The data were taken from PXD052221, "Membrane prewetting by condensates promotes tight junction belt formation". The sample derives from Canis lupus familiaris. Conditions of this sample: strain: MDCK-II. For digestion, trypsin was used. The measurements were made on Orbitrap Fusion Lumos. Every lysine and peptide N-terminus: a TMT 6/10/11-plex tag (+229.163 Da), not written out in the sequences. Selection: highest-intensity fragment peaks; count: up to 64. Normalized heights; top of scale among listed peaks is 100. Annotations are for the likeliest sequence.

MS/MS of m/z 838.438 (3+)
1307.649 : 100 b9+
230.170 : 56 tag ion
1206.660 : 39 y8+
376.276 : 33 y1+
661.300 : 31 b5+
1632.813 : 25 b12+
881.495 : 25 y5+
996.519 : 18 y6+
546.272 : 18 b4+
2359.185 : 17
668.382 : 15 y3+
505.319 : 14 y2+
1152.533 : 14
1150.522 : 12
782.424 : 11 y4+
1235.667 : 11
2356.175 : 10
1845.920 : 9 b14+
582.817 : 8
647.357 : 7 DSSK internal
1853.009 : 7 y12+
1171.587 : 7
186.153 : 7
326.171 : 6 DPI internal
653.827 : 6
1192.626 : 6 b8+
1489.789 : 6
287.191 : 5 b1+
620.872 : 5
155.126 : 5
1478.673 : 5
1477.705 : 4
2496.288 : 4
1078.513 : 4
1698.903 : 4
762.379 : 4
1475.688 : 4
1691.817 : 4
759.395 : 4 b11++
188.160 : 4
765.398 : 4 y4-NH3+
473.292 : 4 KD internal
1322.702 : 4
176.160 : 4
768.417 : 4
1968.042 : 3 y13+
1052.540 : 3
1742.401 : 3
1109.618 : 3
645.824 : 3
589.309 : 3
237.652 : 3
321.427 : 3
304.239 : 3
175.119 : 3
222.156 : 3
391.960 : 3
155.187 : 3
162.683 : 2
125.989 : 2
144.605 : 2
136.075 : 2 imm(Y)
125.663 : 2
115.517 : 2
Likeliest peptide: GGSDDSSKDPIDVNYEK
Match probability: 99%
Other contenders: none in contention
Modified residues: only the fixed ones; Formula: C99[13C]12H176N23[15N]3O39; Calculated monoisotopic mass: 2512.2902 Da; Bond coverage: 11 of 16; Residues the ladder does not order: G2-D4, S6-K8, P10-I11